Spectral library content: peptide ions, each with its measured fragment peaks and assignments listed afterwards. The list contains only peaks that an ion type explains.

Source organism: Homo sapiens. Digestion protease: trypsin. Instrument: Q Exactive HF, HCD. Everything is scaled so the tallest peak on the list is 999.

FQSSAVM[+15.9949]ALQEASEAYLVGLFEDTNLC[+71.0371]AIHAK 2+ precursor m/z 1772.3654
  276.13[38] b2
  355.21[167] y3
  460.22[25] int M[+15.9949]ALQ
  468.29[53] y4
  521.24[24] b5
  539.33[81] y5
  620.30[50] b6
  713.38[141] y6
  767.34[47] b7
  820.36[38] b8-18
  821.36[28] b8-17
  826.46[67] y7
  838.37[70] b8
  887.46[49] b9-64
  933.44[57] b9-18
  940.50[68] y8
  951.45[92] b9
  1041.55[274] y9
  1061.50[29] b10-18
  1079.52[62] b10
  1156.57[123] y10
  1190.55[28] b11-18
  1208.56[81] b11
  1279.60[70] b12
  1285.62[160] y11
  1348.64[25] b13-18
  1366.64[29] b13
  1432.69[321] y12
  1477.66[29] b14-18
  1495.67[32] b14
  1545.78[107] y13
  1548.71[28] b15-18
  1549.71[32] b15-17
  1566.72[49] b15
  1584.80[65] y14-18
  1602.80[999] y14
  1665.78[25] b16-64
  1683.84[25] y15-18
  1701.87[399] y15
  1711.78[28] b16-18
  1712.76[29] b16-17
  1729.78[51] b16
  1763.37[28] parent-18^2+
  1763.85[75] parent-17^2+
  1814.96[357] y16
  1825.83[25] b17-17
  1842.85[33] b17
  1924.89[32] b18-17
  1941.93[50] b18
  1978.02[263] y17
  2049.05[241] y18
  2178.11[107] y19
  2247.12[32] y20-18
  2265.13[241] y20
  2336.17[241] y21
  2447.17[41] y22-18
  2465.21[159] y22
  2575.24[40] y23-18
  2576.25[136] y23-17
  2593.27[119] y23
  2706.35[91] y24
  2777.39[75] y25
  2924.41[31] y26
Conf.: 90%